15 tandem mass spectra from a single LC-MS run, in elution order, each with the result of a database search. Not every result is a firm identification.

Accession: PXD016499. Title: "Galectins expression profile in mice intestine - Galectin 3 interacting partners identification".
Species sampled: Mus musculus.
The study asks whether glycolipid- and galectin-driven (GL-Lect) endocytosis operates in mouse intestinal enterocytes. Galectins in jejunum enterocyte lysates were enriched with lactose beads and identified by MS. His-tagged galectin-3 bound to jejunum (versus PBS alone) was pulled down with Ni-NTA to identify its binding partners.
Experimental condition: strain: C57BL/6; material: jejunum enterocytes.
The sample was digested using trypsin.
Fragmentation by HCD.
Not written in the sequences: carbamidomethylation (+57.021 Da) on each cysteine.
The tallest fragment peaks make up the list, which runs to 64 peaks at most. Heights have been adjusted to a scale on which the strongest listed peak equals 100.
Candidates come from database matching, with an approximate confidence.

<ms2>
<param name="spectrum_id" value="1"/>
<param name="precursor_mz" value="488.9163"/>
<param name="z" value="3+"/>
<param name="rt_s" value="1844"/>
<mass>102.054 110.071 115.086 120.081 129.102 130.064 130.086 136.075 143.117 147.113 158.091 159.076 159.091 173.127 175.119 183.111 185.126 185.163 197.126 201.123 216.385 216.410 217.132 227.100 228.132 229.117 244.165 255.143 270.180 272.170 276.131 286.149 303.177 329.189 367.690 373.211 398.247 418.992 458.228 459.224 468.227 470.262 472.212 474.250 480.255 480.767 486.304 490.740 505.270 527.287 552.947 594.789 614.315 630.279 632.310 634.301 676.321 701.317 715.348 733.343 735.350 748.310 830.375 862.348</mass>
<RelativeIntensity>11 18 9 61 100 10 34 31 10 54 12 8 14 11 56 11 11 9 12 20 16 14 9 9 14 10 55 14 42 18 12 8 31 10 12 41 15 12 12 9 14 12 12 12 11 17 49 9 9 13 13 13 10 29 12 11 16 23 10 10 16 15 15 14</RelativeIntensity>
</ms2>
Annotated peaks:
- immonium E, 102.054
- y1-18, 129.102
- y2-17^2, 130.064
- y1-17, 130.086
- immonium Y, 136.075
- y1, 147.113
- y4-17^2, 229.117
- y3, 373.211
- y9^2, 459.224
- y4, 474.250
- y5-18, 527.287
- y11^2, 594.789
- y6-18, 614.315
- y6, 632.310
- y12^2, 676.321
Ranking:
- LYDRDVASATPEK	0.99
Modifications: none | Calculated monoisotopic mass: 1463.7256 Da | Mass error: +1.0 ppm

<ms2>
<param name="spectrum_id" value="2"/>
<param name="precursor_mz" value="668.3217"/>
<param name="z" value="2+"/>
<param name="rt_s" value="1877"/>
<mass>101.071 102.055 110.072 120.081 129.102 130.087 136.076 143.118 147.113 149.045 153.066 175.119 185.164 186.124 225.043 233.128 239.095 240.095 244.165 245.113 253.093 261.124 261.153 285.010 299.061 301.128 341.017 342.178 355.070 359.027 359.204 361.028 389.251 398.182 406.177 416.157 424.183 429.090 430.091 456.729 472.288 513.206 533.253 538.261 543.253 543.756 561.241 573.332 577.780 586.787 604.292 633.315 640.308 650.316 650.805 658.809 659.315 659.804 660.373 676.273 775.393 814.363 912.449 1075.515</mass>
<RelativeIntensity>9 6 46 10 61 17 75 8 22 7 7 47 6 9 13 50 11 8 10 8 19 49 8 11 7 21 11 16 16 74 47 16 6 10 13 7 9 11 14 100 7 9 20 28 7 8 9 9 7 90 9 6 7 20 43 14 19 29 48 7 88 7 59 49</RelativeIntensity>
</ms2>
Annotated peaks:
- immonium H, 110.072
- immonium Y, 136.076
- y1, 175.119
- a2, 233.128
- HD internal, 253.093
- b2, 261.124
- YH internal, 301.128
- y3-17, 342.178
- y3, 359.204
- PYH internal, 398.182
- b3-18, 406.177
- YHD internal, 416.157
- b3, 424.183
- y8^2, 456.729
- y4, 472.288
- PYHD internal, 513.206
- a4, 533.253
- y9^2, 538.261
- b4, 561.241
- y5, 573.332
- y10-18^2, 577.780
- y10^2, 586.787
- precursor-18^2, 659.315
- precursor-17^2, 659.804
- y6, 660.373
- b5, 676.273
- y7, 775.393
- y8, 912.449
- y9, 1075.515
Ranking:
- YPYHDSTIPSR	0.99
Modifications: none | Calculated monoisotopic mass: 1334.6255 Da | Mass error: +2.5 ppm

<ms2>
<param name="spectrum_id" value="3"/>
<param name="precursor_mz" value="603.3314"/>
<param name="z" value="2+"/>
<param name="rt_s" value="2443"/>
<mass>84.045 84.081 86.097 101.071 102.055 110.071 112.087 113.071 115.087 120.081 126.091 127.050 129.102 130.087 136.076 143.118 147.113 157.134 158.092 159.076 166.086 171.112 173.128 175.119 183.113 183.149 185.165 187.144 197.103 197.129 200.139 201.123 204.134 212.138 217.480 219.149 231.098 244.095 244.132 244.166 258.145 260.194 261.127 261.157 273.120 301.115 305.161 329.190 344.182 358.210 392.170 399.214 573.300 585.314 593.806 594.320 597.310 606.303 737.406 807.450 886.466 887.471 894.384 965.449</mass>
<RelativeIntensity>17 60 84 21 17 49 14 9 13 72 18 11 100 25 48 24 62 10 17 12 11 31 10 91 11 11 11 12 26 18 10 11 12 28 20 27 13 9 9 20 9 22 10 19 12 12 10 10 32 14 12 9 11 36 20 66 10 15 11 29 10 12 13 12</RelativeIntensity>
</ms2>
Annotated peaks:
- immonium Q-17, 84.045
- immonium L/I, 86.097
- a1, 101.071
- immonium R-17, 112.087
- immonium F, 120.081
- a2, 158.092
- y1, 175.119
- y2-17, 305.161
- b4, 399.214
- precursor-18^2, 594.320
- y4, 597.310
- b7, 737.406
- y6, 807.450
Ranking:
- QGGRPIQFFR	0.90
Modifications: none | Calculated monoisotopic mass: 1204.6465 Da | Mass error: +1.4 ppm

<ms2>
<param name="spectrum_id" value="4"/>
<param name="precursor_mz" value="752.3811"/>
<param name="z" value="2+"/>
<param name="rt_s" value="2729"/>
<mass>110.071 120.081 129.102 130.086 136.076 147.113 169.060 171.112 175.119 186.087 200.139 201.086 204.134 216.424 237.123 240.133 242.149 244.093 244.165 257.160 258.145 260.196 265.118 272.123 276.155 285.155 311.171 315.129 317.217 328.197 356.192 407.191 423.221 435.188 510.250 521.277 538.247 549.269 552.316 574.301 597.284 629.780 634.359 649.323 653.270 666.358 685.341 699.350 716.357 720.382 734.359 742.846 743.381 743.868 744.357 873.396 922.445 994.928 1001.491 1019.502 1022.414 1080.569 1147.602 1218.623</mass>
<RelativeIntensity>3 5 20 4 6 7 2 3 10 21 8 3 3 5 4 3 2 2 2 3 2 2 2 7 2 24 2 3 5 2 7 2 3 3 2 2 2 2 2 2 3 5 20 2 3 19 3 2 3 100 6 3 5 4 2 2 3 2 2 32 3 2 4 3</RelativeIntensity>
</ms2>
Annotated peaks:
- y1, 175.119
- b3, 244.093
- y2-17, 257.160
- b4, 315.129
- y3-17, 328.197
- y12-64^2, 634.359
- y12^2, 666.358
- precursor-64^2, 720.382
- precursor-18^2, 743.381
- precursor-17^2, 743.868
Ranking:
- GDAAVREELM[+15.9949]AAVR	0.90
Modifications: oxidation on M10 | Calculated monoisotopic mass: 1502.7511 Da | Mass error: -2.3 ppm

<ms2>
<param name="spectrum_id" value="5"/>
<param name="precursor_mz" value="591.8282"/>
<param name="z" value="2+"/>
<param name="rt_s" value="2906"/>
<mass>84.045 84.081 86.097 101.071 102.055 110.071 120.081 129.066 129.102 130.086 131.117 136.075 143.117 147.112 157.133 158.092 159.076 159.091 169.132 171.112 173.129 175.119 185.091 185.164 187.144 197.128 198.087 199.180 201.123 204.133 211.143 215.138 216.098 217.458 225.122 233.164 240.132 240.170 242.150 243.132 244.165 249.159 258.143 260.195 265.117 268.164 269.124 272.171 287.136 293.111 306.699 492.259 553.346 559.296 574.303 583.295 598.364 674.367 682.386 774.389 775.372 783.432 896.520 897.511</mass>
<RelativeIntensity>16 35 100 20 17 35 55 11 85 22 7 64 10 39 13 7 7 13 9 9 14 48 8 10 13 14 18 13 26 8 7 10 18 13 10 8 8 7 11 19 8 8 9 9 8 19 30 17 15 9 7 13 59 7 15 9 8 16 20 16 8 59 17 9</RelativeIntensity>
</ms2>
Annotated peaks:
- immonium E-18, 84.045
- immonium L/I, 86.097
- a2, 101.071
- immonium E, 102.055
- b2, 129.066
- y1-17, 158.092
- y1, 175.119
- b3-18, 198.087
- b3, 216.098
- b4-18, 269.124
- y2, 272.171
- b4, 287.136
- y5, 553.346
- y6, 682.386
- y7, 783.432
- y8, 896.520
Ranking:
- GASALTEPLAPR	0.99
Modifications: none | Calculated monoisotopic mass: 1181.6404 Da | Mass error: +1.2 ppm

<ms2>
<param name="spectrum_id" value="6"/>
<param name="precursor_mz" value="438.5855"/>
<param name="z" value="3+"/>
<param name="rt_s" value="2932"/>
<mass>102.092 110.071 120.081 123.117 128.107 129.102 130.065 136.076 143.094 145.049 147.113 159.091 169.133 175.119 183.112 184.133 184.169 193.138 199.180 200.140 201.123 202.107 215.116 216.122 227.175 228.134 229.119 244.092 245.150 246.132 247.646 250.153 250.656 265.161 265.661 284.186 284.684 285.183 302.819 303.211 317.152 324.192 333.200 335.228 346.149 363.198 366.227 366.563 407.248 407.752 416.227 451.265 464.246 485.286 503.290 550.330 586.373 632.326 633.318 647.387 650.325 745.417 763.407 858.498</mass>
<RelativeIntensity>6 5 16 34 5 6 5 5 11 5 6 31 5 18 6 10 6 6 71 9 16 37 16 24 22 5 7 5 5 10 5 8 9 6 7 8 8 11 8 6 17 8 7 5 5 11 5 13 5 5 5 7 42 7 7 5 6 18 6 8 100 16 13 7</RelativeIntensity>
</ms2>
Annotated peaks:
- y1, 175.119
- a2, 201.123
- b2, 229.119
- y2, 303.211
- y4-18, 485.286
- y4, 503.290
- y5, 632.326
- y6, 745.417
- y7, 858.498
Ranking:
- VENLLLEAEKR	0.90
Modifications: none | Calculated monoisotopic mass: 1312.7351 Da | Mass error: -0.3 ppm

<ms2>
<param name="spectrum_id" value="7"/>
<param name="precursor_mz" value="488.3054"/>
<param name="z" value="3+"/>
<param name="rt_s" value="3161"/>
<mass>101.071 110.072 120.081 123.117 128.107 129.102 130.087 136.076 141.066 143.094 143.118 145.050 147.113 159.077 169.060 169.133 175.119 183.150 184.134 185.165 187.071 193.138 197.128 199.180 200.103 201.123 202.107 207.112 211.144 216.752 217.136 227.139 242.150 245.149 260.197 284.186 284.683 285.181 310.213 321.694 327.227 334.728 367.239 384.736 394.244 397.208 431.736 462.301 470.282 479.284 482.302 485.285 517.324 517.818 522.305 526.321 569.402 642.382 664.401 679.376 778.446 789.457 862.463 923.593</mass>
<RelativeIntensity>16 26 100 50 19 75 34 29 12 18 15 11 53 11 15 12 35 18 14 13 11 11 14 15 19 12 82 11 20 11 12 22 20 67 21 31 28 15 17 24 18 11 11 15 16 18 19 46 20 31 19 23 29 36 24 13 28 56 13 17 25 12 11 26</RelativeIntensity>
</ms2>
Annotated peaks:
- a1, 101.071
- y1-18, 129.102
- y1-17, 130.087
- y1, 147.113
- b2-17, 169.060
- y2, 260.197
- PIV internal, 310.213
- b4-18, 394.244
- y8^2, 462.301
- precursor-18^3, 482.302
- y9-18^2, 517.324
- y9-17^2, 517.818
- b5-18, 522.305
- y5, 569.402
- PEKPIV internal, 664.401
- y8, 923.593
Ranking:
- QGLLQPEKPIVLK	0.85
- anything else	0.15
Modifications: none | Calculated monoisotopic mass: 1461.8919 Da | Mass error: +1.7 ppm

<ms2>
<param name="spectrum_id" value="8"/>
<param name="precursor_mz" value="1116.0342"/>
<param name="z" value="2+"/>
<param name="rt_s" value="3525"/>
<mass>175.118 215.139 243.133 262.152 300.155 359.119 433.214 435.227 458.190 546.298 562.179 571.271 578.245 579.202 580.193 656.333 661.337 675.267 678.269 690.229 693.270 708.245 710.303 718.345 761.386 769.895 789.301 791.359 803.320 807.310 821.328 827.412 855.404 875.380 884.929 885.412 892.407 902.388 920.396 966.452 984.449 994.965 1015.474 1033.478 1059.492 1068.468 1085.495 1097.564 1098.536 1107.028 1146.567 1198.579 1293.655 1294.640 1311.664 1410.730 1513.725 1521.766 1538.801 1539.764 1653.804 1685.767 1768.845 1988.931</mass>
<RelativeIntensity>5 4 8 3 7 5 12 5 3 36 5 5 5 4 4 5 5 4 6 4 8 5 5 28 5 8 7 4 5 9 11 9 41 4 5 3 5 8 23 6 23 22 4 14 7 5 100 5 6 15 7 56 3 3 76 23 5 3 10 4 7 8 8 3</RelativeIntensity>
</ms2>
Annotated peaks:
- y1, 175.118
- a2, 215.139
- b2, 243.133
- y2, 262.152
- b3, 300.155
- DDQ internal, 359.119
- y4, 433.214
- DDQV internal, 458.190
- y5, 546.298
- b5, 578.245
- y12^2, 656.333
- b6-18, 675.267
- b6, 693.270
- y7, 718.345
- y14-17^2, 761.386
- y14^2, 769.895
- b7-18, 803.320
- b7, 821.328
- y15^2, 827.412
- y8, 855.404
- y16^2, 884.929
- a8, 892.407
- b8-18, 902.388
- b8, 920.396
- y17^2, 966.452
- y9, 984.449
- y18^2, 994.965
- b9-18, 1015.474
- b9, 1033.478
- y19^2, 1059.492
- y10-17, 1068.468
- y10, 1085.495
- precursor-18^2, 1107.028
- b10, 1146.567
- y11, 1198.579
- y12-18, 1293.655
- y12-17, 1294.640
- y12, 1311.664
- y13, 1410.730
- b13, 1513.725
- y14-17, 1521.766
- y14, 1538.801
- y15, 1653.804
- b15, 1685.767
- y16, 1768.845
- y18, 1988.931
Ranking:
- IEGYDDQVLITEHGDLGNSR	0.99
Modifications: none | Calculated monoisotopic mass: 2230.0502 Da | Mass error: +1.6 ppm

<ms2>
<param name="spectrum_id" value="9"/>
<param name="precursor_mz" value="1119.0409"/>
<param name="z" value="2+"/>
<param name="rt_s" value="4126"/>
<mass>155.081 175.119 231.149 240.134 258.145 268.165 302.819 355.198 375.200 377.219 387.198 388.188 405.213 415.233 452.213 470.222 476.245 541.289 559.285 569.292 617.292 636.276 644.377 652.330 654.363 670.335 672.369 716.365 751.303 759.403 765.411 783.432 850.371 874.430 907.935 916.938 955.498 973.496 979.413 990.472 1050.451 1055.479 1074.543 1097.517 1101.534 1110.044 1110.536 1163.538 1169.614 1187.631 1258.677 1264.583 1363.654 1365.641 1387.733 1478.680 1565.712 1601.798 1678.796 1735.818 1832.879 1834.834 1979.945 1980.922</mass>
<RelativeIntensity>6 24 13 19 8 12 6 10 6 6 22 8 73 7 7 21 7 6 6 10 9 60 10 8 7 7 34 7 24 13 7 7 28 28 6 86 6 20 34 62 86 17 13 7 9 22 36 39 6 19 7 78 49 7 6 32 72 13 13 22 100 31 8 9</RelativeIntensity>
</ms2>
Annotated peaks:
- PG internal, 155.081
- y1, 175.119
- b2-18, 240.134
- b2, 258.145
- PGL internal, 268.165
- PGLS internal, 355.198
- y3, 375.200
- a3, 377.219
- b3-18, 387.198
- b3-17, 388.188
- b3, 405.213
- FPGL internal, 415.233
- PGLSD internal, 470.222
- y4, 476.245
- b5, 559.285
- PGLSDV internal, 569.292
- y5, 636.276
- a6, 644.377
- b6-18, 654.363
- b6, 672.369
- y6, 751.303
- b7, 759.403
- y7, 850.371
- b8, 874.430
- y17-18^2, 907.935
- y17^2, 916.938
- b9, 973.496
- y8, 979.413
- y18^2, 990.472
- y9, 1050.451
- b10, 1074.543
- precursor-18^2, 1110.044
- precursor-17^2, 1110.536
- y10, 1163.538
- b11-18, 1169.614
- b11, 1187.631
- b12, 1258.677
- y11, 1264.583
- y12, 1363.654
- y13, 1478.680
- y14, 1565.712
- b15, 1601.798
- y15, 1678.796
- y16, 1735.818
- y17, 1832.879
- y18, 1979.945
Ranking:
- KEFPGLSDVTIAEVDCTAER	0.99
Modifications: only the fixed ones | Calculated monoisotopic mass: 2236.0682 Da | Mass error: -0.4 ppm

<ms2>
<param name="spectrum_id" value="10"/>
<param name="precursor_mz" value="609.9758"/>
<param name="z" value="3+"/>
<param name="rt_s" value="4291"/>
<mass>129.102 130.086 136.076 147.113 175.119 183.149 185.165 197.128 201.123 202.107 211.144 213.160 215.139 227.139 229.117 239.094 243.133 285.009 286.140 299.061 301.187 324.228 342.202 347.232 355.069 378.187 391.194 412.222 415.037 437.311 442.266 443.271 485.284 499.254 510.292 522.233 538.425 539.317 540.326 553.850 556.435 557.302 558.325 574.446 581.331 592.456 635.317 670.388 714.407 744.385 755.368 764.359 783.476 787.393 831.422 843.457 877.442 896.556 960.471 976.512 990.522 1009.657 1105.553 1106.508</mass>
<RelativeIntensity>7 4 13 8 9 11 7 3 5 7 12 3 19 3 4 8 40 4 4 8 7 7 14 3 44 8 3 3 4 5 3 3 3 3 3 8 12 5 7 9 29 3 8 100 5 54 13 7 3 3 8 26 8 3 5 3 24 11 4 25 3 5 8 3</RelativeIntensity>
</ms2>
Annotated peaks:
- y1-18, 129.102
- y1-17, 130.086
- y1, 147.113
- y2-17, 227.139
- y9^2, 499.254
- b7, 831.422
- b8, 960.471
Ranking:
- INVLEDFEGENPQVPK	0.60
- anything else	0.40
Apparently also in the isolation window: IEVIEIMTDR [z=2] - y1 175.119, b2 243.133, b3 342.202, y3 391.194, y4 522.233, y5 635.317, y6 764.359, y7 877.442, y8 976.512, y9 1105.553

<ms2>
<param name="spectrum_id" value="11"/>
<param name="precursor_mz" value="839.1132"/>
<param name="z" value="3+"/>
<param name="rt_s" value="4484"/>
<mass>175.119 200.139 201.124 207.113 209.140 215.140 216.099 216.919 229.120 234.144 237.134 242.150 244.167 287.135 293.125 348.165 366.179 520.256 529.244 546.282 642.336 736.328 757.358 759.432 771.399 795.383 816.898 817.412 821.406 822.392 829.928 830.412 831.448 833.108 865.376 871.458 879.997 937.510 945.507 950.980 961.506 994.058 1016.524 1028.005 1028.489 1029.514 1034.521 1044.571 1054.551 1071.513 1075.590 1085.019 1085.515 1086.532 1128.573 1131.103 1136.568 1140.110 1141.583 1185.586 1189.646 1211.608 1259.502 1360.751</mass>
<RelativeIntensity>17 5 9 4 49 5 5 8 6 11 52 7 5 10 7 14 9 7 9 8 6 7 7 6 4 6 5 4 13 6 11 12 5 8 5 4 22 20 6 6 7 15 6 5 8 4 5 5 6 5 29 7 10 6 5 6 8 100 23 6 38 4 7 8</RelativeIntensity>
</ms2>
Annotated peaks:
- y1, 175.119
- VE-28 internal, 201.124
- a2, 209.140
- TGG internal, 216.099
- VE internal, 229.120
- b2, 237.134
- b3-18, 348.165
- b3, 366.179
- b4, 529.244
- b5, 642.336
- b6, 757.358
- precursor-18^3, 833.108
- y17^2, 879.997
- y18^2, 937.510
- y19^2, 994.058
- b19^2, 1029.514
- y20^2, 1075.590
- y21-18^2, 1131.103
- y21^2, 1140.110
- y22^2, 1189.646
- y14, 1360.751
Ranking:
- HVEYIDIERPSTGGLGFSVVALR	0.90
Modifications: none | Calculated monoisotopic mass: 2514.3231 Da | Mass error: -2.1 ppm

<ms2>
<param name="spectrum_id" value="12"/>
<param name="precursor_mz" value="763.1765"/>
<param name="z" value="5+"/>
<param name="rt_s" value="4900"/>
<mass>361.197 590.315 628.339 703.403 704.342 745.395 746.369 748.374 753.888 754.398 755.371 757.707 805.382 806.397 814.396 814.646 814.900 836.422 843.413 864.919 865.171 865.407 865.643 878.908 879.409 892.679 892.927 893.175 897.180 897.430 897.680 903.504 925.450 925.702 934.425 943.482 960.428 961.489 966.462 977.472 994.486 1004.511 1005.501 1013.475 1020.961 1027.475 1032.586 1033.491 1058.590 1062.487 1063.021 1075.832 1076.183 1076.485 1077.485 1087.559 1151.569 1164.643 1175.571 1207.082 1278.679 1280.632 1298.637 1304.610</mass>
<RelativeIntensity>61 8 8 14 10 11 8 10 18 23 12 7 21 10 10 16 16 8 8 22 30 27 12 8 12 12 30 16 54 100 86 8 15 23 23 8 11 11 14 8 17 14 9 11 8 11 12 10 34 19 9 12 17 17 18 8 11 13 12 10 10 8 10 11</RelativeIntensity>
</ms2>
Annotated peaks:
- y2, 361.197
- y5, 704.342
- y6, 805.382
- y7, 934.425
- y16^2, 994.486
- b18^2, 1005.501
- y8, 1062.487
- y17^2, 1063.021
- y9, 1175.571
- y10, 1304.610
Ranking:
- LLESDSRPQNLFSAEHGQEQLKELQETLDDWR	0.90
Modifications: none | Calculated monoisotopic mass: 3810.8449 Da | Mass error: +0.3 ppm

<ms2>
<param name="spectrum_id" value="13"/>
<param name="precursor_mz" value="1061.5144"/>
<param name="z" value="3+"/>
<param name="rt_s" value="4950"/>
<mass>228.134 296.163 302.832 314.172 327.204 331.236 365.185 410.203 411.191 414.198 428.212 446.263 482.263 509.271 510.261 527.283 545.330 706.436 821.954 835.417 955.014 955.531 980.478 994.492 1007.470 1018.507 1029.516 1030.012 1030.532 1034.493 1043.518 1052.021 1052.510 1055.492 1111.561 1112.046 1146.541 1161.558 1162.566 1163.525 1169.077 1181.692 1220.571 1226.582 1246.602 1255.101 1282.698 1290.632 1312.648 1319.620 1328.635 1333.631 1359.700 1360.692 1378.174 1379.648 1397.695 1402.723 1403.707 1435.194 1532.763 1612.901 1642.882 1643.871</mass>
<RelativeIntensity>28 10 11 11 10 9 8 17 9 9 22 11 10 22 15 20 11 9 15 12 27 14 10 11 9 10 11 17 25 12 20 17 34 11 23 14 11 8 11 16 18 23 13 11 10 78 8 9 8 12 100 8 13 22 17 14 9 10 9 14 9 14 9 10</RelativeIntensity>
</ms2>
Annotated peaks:
- LN internal, 228.134
- b3-18, 296.163
- b3, 314.172
- LNV internal, 327.204
- y3, 331.236
- b4-18, 410.203
- b4-17, 411.191
- b4, 428.212
- y4, 446.263
- b5-18, 509.271
- b5-17, 510.261
- b5, 527.283
- y5, 545.330
- y15^2, 821.954
- y28^3, 1018.507
- y20^2, 1111.561
- y21^2, 1169.077
- y22^2, 1226.582
- y23-17^2, 1246.602
- y23^2, 1255.101
- b24^2, 1319.620
- y24^2, 1328.635
- y25^2, 1378.174
- y26^2, 1435.194
- y15, 1642.882
- y15 M+1, 1643.871
Ranking:
- EALNVFGDDYATEDGTGVRDYIHVVDLAK	0.90
Modifications: none | Calculated monoisotopic mass: 3181.5204 Da | Mass error: +0.3 ppm

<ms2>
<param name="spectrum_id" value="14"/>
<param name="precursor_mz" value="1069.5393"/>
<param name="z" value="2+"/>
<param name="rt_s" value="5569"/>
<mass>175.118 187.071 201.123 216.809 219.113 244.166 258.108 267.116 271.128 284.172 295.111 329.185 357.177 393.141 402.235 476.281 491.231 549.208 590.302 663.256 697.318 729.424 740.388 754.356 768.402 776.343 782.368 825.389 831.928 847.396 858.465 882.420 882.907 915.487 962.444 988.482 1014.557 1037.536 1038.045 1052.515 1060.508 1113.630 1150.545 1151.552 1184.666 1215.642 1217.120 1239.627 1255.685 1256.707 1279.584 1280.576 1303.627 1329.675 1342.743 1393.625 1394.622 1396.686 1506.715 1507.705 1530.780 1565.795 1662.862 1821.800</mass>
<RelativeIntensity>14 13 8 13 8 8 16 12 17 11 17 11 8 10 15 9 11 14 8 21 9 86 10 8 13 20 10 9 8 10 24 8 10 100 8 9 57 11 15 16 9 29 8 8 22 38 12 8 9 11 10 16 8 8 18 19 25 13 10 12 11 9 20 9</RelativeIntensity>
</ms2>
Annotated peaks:
- a2, 267.116
- b2, 295.111
- y4, 402.235
- b4-18, 491.231
- b5-18, 590.302
- y7, 825.389
- y8, 962.444
- precursor-64^2, 1037.536
- precursor-64^2 M+1, 1038.045
- y11, 1303.627
- y13, 1530.780
Ranking:
- YMLTVVQDILHFEM[+15.9949]PASK	0.90
Modifications: oxidation on M14 | Calculated monoisotopic mass: 2137.0588 Da | Mass error: +2.5 ppm

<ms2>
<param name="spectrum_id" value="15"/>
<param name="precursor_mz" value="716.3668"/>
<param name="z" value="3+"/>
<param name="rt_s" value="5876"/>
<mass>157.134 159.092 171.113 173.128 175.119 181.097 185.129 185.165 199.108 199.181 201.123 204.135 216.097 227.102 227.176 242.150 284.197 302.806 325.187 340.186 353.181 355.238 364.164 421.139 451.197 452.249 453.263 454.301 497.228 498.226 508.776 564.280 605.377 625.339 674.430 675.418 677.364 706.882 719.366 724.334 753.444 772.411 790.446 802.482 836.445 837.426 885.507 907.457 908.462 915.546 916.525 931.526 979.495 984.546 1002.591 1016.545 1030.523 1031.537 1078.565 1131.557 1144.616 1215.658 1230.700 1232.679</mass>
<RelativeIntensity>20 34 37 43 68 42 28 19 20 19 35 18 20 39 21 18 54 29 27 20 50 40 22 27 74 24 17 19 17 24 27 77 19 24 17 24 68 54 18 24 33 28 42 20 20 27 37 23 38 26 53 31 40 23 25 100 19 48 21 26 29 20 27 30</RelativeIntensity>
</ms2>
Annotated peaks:
- immonium W, 159.092
- b2, 171.113
- y2, 204.135
- AVA internal, 242.150
- b3, 284.197
- PEL internal, 340.186
- b4, 355.238
- y3, 364.164
- SM[+15.9949]AD internal, 421.139
- y4, 451.197
- b5, 454.301
- y9^2, 508.776
- y5, 564.280
- y6, 677.364
- y7, 790.446
- y9, 1016.545
- b11, 1131.557
Ranking:
- GILAVAWSM[+15.9949]ADPELLLSCGK	0.99
Modifications: oxidation on M9 | Calculated monoisotopic mass: 2146.0802 Da | Mass error: -0.8 ppm